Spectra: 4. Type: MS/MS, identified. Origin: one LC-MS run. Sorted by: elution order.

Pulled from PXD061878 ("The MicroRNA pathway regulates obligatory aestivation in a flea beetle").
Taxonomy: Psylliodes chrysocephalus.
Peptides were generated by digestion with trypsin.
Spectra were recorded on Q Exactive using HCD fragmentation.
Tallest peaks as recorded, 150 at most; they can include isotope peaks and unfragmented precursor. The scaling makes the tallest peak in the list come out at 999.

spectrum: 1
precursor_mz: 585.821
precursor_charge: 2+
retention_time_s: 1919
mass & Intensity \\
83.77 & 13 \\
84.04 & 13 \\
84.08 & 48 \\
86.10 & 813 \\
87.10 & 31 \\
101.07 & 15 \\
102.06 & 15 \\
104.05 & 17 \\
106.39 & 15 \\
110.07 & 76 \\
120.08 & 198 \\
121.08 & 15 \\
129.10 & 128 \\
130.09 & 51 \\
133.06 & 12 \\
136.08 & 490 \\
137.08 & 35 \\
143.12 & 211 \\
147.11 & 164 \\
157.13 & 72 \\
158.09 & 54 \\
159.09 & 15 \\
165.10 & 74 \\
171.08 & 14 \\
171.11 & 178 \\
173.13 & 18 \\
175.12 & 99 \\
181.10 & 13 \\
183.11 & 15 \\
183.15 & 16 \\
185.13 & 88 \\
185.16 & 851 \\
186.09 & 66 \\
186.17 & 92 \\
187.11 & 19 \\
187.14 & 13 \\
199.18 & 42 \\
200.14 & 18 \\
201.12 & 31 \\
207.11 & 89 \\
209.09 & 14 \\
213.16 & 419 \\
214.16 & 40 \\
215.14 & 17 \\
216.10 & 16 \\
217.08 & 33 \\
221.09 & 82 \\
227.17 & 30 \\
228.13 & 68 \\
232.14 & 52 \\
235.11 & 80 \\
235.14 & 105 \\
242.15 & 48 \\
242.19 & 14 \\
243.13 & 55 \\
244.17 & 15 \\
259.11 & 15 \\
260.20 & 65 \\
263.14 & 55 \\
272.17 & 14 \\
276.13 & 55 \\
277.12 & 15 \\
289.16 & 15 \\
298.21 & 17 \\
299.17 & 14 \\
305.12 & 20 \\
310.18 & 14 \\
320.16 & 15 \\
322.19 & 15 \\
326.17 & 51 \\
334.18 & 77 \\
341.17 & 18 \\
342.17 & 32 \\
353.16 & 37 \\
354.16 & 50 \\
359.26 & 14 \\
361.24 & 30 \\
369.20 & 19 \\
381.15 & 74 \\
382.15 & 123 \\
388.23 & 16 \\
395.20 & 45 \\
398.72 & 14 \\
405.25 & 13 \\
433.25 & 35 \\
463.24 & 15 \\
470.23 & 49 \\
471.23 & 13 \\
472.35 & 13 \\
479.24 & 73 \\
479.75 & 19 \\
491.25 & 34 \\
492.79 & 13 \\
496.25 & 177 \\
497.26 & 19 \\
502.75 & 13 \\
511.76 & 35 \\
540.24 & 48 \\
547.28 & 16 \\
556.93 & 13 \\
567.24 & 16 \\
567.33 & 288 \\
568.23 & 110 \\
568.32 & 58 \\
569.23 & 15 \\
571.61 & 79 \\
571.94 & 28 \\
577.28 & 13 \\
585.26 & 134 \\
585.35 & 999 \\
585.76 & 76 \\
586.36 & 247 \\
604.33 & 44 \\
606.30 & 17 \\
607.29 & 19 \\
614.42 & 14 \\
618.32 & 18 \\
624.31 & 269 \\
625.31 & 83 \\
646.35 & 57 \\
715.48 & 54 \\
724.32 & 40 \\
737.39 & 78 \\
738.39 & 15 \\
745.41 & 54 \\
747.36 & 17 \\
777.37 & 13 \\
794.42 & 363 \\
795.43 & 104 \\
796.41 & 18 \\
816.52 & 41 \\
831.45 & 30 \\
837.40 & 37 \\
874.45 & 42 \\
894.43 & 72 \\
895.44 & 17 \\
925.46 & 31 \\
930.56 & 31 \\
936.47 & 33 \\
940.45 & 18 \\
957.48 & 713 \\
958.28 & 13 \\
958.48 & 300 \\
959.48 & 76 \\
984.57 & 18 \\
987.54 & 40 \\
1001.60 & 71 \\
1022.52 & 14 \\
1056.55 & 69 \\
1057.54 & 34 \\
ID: IVYGIQTYGR as its M+1 isotope (prob. 99%)
Elemental formula: C54H84N14O15
Theoretical neutral mass: 1168.6241 Da
Explained intensity: 53%
Taxon: Psylliodes chrysocephalus
Order taken from the database: none
Ions assigned: immonium Q-NH3 84.04; immonium L/I 86.10; immonium L/I isotope 87.10; immonium Q 101.07; immonium Y 136.08; immonium Y isotope 137.08; int. GI-CO 143.12; y1-NH3 158.09; int. GI 171.11; y1 175.12; a2 185.16; a2 isotope 186.17; b2 213.16; b2 isotope 214.16; int. YG 221.09; y2 232.14; int. VY-CO 235.14; int. IQ 242.15; int. VY 263.14; int. GIQ 299.17; int. VYG 320.16; int. YGI 334.18; y6++ 369.20; y3 395.20; a4 405.25; b4 433.25; y8-H2O++ 470.23; y8++ 479.24; y8++ isotope 479.75; y4 496.25; y4 isotope 497.26; y5-H2O 606.30; y5-NH3 607.29; y5 624.31; y5 isotope 625.31; y6 737.39; y6 isotope 738.39; y7 794.42; y8-NH3 940.45; y8 957.48; y8 isotope 958.48; y8 2nd isotope 959.48; y9 1056.55

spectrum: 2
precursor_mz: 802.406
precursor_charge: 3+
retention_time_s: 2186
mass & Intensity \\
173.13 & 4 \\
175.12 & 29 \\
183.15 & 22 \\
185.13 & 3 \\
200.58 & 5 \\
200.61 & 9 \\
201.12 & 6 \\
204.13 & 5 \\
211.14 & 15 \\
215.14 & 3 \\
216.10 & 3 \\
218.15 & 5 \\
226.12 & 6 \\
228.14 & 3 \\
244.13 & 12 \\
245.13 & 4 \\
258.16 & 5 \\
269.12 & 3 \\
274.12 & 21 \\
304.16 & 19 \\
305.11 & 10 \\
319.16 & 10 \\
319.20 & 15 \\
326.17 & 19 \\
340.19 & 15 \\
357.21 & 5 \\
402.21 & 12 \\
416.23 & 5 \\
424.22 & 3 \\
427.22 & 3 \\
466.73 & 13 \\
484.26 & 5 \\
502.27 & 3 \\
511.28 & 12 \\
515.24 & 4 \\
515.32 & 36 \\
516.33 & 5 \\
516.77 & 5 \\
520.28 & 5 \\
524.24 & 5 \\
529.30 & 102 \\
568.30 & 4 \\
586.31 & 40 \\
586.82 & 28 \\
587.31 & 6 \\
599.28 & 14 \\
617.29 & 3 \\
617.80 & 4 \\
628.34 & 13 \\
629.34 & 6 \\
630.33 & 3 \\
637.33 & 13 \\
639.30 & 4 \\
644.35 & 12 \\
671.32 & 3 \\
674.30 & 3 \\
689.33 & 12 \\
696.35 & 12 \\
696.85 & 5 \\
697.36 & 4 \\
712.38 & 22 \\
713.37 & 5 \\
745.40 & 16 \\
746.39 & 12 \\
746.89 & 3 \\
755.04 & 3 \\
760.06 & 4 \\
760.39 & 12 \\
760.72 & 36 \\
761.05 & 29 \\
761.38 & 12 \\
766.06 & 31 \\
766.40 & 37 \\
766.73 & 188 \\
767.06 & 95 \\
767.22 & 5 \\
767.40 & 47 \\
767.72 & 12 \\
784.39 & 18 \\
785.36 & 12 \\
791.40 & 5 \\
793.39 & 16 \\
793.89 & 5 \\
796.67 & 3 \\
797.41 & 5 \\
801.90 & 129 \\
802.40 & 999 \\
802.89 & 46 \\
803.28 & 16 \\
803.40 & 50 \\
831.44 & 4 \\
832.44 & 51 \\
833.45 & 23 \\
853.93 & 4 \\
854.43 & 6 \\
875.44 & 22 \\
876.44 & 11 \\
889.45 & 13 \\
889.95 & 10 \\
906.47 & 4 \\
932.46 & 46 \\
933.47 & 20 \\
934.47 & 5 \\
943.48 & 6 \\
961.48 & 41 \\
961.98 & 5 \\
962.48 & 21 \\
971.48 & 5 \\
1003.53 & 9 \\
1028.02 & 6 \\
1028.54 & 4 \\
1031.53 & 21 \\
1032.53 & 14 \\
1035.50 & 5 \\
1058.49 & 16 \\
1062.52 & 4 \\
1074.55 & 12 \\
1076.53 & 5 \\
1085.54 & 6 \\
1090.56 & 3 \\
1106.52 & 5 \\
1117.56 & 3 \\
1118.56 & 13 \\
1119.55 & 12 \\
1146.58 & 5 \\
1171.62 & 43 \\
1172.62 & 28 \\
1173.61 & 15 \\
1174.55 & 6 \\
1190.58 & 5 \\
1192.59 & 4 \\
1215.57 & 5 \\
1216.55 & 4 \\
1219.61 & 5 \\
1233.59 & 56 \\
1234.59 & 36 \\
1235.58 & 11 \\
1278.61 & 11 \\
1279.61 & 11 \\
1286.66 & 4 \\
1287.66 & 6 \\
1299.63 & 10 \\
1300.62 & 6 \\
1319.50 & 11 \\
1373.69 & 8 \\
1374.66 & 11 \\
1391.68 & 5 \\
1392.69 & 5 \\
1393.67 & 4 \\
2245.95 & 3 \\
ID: IRAENQYGVSDPLESTEPVTAK as its M+1 isotope (prob. 99%)
Elemental formula: C103H166N28O38
Theoretical neutral mass: 2403.1918 Da
Explained intensity: 23%
Taxon: Psylliodes chrysocephalus
Order taken from the database: I1-Q6, P12-L13, P18-V19, A21-K22
Ions assigned: y2-NH3 201.12; y2 218.15; int. GVS-H2O 226.12; int. GVS 244.13; y5++ 258.16; y3 319.20; int. DPL 326.17; int. PLE 340.19; b8++ 466.73; y5 515.32; y5 isotope 516.33; y11++ 586.31; y11++ isotope 586.82; b11++ 617.29; y6 644.35; b6 712.38; b13-H2O++ 713.37; y7 745.40; y8 832.44; y8 isotope 833.45; b7 875.44; b7 isotope 876.44; b8 932.46; b8 isotope 933.47; b8 2nd isotope 934.47; y9-H2O 943.48; y9 961.48; y9 isotope 962.48; a9 1003.53; b9 1031.53; b9 isotope 1032.53; a10 1090.56; b10 1118.56; y11 1171.62; y11 isotope 1172.62; b11-H2O 1215.57; b11-NH3 1216.55; b11 1233.59; b11 isotope 1234.59; y12 1286.66; y12 isotope 1287.66; y13 1373.69

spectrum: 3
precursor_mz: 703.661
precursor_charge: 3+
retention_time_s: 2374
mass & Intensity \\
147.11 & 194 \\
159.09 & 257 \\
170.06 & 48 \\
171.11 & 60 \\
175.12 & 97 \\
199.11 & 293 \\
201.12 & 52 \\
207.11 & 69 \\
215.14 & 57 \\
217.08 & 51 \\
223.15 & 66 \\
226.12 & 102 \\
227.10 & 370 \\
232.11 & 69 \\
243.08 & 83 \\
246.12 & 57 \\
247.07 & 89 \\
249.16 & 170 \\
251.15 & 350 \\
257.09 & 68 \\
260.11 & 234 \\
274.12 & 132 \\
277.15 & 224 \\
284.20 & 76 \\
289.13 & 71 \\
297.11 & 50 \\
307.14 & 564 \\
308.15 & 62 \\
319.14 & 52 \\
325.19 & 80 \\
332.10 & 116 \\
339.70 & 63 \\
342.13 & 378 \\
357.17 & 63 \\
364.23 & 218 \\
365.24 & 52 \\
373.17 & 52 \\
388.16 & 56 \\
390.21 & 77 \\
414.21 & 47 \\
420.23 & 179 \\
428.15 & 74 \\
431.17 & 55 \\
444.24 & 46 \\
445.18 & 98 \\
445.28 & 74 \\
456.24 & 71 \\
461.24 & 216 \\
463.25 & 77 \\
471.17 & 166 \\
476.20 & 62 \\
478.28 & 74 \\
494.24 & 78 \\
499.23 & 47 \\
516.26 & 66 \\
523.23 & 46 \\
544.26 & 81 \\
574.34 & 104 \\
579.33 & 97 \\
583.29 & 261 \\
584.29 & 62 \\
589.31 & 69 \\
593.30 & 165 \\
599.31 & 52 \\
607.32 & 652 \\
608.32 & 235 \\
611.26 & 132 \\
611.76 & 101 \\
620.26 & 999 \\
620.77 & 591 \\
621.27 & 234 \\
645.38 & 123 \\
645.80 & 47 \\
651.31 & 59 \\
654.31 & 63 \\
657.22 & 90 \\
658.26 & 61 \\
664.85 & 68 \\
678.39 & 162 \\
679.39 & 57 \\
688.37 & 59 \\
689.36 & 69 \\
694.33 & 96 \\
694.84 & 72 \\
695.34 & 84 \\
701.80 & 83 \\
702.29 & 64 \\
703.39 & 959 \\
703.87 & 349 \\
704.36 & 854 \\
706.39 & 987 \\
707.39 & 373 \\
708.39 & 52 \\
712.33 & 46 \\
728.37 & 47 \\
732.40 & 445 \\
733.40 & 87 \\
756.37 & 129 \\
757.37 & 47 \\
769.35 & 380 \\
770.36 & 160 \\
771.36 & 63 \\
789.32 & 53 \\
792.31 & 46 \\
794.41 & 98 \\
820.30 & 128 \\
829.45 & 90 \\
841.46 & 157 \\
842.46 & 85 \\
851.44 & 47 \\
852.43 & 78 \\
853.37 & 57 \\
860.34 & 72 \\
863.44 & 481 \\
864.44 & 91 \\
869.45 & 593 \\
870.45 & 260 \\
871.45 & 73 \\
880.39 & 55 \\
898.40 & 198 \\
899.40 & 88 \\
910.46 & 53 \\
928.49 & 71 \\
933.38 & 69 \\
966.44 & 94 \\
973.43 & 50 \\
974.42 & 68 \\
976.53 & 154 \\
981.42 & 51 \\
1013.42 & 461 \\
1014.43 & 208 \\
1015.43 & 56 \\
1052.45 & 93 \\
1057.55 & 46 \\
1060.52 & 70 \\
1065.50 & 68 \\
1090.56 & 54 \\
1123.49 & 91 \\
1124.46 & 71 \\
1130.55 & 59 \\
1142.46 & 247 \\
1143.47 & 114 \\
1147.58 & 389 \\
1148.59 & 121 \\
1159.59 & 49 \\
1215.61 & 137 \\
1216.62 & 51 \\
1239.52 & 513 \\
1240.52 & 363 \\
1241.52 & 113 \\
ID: LHINEVYPEDEGEYIC[Carbamidomethyl]K as its M+1 isotope (prob. 99%)
Elemental formula: C93H138N22O32S
Theoretical neutral mass: 2106.9568 Da
Explained intensity: 57%
Taxon: Psylliodes chrysocephalus
Order taken from the database: L1-H2
Ions assigned: y1 147.11; int. PE-CO 199.11; a2 223.15; int. PE 227.10; int. YI-CO 249.16; b2 251.15; int. IC[Carbamidomethyl] 274.12; int. YI 277.15; y2-H2O 289.13; y2 307.14; y2 isotope 308.15; int. PED 342.13; b3 364.23; b3 isotope 365.24; y3 420.23; int. INEV 456.24; int. PEDE 471.17; b4 478.28; int. HINE 494.24; y4 583.29; y4 isotope 584.29; b5-H2O 589.31; b5 607.32; b5 isotope 608.32; y10-H2O++ 611.26; y10-H2O++ isotope 611.76; y10++ 620.26; y10++ isotope 620.77; y10++ 2nd isotope 621.27; a6 678.39; a6 isotope 679.39; b6-H2O 688.37; b6-NH3 689.36; y5-H2O 694.33; y11++ 701.80; y11++ isotope 702.29; b6 706.39; b6 isotope 707.39; b6 2nd isotope 708.39; y5 712.33; y6 769.35; y6 isotope 770.36; a7 841.46; a7 isotope 842.46; b7-H2O 851.44; b7-NH3 852.43; b7 869.45; b7 isotope 870.45; b7 2nd isotope 871.45; y7-H2O 880.39; y7 898.40; y7 isotope 899.40; y8 1013.42; y8 isotope 1014.43; y8 2nd isotope 1015.43; y9-H2O 1124.46; y9 1142.46; y9 isotope 1143.47; y10 1239.52; y10 isotope 1240.52; y10 2nd isotope 1241.52

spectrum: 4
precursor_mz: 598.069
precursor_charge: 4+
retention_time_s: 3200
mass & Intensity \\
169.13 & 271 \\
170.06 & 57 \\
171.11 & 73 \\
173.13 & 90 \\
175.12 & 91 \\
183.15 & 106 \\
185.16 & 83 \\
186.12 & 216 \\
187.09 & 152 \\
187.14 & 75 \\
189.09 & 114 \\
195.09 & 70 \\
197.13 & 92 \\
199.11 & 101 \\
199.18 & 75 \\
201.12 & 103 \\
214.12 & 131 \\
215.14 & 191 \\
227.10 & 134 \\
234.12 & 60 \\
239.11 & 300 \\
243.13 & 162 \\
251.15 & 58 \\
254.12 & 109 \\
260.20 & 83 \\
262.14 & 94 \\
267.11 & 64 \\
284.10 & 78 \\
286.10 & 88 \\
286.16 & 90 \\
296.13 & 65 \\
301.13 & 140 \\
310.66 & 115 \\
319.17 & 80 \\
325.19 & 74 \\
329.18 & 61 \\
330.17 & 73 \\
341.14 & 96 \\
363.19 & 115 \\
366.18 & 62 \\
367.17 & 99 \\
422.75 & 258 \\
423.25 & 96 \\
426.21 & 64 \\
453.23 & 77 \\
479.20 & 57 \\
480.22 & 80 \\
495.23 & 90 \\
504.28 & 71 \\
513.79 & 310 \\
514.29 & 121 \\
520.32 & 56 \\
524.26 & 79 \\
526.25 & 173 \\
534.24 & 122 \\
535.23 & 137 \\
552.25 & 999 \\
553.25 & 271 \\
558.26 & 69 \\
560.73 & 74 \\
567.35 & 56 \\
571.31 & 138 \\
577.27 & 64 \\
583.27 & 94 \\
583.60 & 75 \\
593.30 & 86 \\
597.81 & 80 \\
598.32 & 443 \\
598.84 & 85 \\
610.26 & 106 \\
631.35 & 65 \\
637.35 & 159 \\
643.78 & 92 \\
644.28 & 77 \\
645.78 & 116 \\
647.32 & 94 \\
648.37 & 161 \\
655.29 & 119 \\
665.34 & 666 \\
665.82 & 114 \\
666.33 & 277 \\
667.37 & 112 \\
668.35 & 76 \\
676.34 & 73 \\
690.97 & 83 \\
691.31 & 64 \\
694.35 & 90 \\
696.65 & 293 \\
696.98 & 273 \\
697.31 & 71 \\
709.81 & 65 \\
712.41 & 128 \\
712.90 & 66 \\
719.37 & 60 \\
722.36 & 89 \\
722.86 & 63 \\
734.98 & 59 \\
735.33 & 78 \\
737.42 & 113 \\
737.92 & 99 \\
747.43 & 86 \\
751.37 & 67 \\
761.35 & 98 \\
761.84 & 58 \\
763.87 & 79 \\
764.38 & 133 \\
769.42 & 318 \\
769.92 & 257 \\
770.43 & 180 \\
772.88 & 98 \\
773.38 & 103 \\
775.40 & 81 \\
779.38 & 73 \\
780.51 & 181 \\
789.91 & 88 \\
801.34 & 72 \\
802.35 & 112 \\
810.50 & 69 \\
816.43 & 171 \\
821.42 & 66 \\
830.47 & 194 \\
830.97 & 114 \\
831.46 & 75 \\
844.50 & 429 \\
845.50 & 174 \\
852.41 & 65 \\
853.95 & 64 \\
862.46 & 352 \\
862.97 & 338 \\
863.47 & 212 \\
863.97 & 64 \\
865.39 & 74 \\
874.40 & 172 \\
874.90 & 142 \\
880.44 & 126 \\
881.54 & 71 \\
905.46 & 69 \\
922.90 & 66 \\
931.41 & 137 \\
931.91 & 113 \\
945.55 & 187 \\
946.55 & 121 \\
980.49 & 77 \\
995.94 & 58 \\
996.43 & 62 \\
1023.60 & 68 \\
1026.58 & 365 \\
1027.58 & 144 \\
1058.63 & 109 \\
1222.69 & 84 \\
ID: THGAQGLWNVEHLTPVQM[Oxidation]LLK as its M+1 isotope (prob. 99%)
Elemental formula: C107H170N30O30S
Theoretical neutral mass: 2387.2420 Da
Explained intensity: 40%
Taxon: Psylliodes chrysocephalus
Order taken from the database: T1-H2, N9-H12, L20-K21
Ions assigned: y3++ 187.14; b2 239.11; y2 260.20; b3 296.13; int. PVQ 325.19; int. VEH 366.18; b4 367.17; y7++ 422.75; y7++ isotope 423.25; b8++ 426.21; int. NVEH 480.22; b5 495.23; y4 520.32; b10-NH3++ 524.26; b6-H2O 534.24; b6-NH3 535.23; b6 552.25; y5-NH3 631.35; b7-H2O 647.32; y5 648.37; b7 665.34; b12++ 665.82; b13++ 722.36; b13++ isotope 722.86; y13-CH4SO++ 737.42; y13-CH4SO++ isotope 737.92; b14-H2O++ 763.87; y13++ 769.42; y13++ isotope 769.92; y13++ 2nd isotope 770.43; b14++ 772.88; b14++ isotope 773.38; b15++ 821.42; y14-CH4SO++ 830.47; y14-CH4SO++ isotope 830.97; y7 844.50; y7 isotope 845.50; y14-NH3++ 853.95; y14++ 862.46; y14++ isotope 862.97; y14++ 2nd isotope 863.47; y14++ 3rd isotope 863.97; y8-CH4SO 881.54; y8 945.55; y8 isotope 946.55; y9 1058.63